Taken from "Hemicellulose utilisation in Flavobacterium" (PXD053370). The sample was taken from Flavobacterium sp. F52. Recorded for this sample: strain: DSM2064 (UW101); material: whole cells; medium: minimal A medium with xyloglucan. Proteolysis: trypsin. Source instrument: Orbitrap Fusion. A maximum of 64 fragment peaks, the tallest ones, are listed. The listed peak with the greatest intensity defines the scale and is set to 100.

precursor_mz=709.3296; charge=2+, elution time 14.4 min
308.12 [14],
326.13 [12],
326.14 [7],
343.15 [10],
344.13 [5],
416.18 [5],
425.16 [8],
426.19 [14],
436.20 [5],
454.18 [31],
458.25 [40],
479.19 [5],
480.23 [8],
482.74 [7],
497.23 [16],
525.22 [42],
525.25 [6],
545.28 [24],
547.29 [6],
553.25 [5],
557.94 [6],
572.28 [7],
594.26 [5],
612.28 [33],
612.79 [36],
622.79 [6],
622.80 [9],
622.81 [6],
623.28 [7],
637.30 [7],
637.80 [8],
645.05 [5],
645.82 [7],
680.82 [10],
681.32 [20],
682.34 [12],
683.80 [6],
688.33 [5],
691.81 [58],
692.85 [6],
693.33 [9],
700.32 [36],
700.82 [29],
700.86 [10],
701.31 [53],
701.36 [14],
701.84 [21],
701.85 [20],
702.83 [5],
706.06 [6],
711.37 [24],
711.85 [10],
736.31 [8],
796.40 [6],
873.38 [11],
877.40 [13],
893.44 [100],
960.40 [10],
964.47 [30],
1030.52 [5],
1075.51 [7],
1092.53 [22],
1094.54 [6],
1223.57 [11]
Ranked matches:
1. GHMQAPNHSPWR [0.99]
PTMs: none
Precursor error: -1.6 ppm
Explained intensity: 55%
Backbone bonds with an ion: 9 of 11
Residues whose order the peaks leave open: P10-R12
Fragment annotation:
ion	m/z
y3	458.25
y4	545.28
y5	682.34
y6	796.40
y7	893.44
y8	964.47
y8^2	482.74
y9	1092.53
y10	1223.57
y10^2	612.28
y11^2	680.82
b3	326.13
b4	454.18
b5	525.22
b7	736.31
b8	873.38
b9	960.40
y9-NH3	1075.51
b3-H2O	308.12
a5	497.23
prec-H2O^2	700.32
prec-NH3^2	700.82
int PNHS	436.20
y10^2 13C	612.79